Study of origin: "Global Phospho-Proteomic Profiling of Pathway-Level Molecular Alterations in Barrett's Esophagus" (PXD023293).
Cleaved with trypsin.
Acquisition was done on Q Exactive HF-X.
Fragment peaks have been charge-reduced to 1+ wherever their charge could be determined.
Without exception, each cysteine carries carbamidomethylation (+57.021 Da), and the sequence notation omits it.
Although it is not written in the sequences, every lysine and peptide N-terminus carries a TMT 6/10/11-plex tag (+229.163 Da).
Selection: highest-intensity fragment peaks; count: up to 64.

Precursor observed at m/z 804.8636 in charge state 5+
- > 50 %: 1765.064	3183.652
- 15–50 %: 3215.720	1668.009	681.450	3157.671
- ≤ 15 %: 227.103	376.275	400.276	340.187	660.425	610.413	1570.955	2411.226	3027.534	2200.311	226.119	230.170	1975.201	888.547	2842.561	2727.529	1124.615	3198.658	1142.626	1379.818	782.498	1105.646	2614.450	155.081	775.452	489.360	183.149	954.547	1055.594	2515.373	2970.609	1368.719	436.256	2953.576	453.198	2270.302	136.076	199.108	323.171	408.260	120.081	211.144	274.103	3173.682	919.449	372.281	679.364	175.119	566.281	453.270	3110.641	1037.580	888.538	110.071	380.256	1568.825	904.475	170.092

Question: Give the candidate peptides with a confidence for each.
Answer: GIPLATGDTSPEPELLPGAPLPPPKEVIN[Deamidated]GNIK
Probability: 0.98

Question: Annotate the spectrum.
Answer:
m/z 155.081: internal PG
m/z 183.149: internal IP-CO
m/z 199.108: internal PE-CO
m/z 211.144: internal IP
m/z 226.119: internal PGA
m/z 227.103: internal PE
m/z 230.170: tag ion
m/z 274.103: internal TGD
m/z 323.171: internal PGAP
m/z 340.187: internal PEL
m/z 372.281: a2+
m/z 376.275: y1+
m/z 400.276: b2+
m/z 436.256: y6-NH3++
m/z 453.198: internal PEPE
m/z 453.270: internal PELL
m/z 489.360: y2+
m/z 566.281: internal PEPEL
m/z 610.413: b4+
m/z 660.425: y4+
m/z 679.364: internal PEPELL
m/z 681.450: b5+
m/z 775.452: y5+
m/z 782.498: b6+
m/z 888.538: y6+
m/z 954.547: b8+
m/z 1037.580: b9-H2O+
m/z 1055.594: b9+
m/z 1124.615: b10-H2O+
m/z 1142.626: b10+
m/z 1368.719: b12+
m/z 1570.955: y10+
m/z 1668.009: y11+
m/z 1765.064: y12+
m/z 1975.201: y14+
m/z 2200.311: y17+

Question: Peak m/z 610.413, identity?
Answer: The peak at m/z 610.413 belongs to b4+, i.e. the first 4 residues (GIPL), charge 1+.

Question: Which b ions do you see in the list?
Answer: b2, b4, b5, b6, b8, b9, b10 and b12.

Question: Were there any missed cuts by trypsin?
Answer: Cleavage was missed after K25, for a total of 1.

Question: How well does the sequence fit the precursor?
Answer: Calculated m/z: 804.8633; error: +0.3 ppm.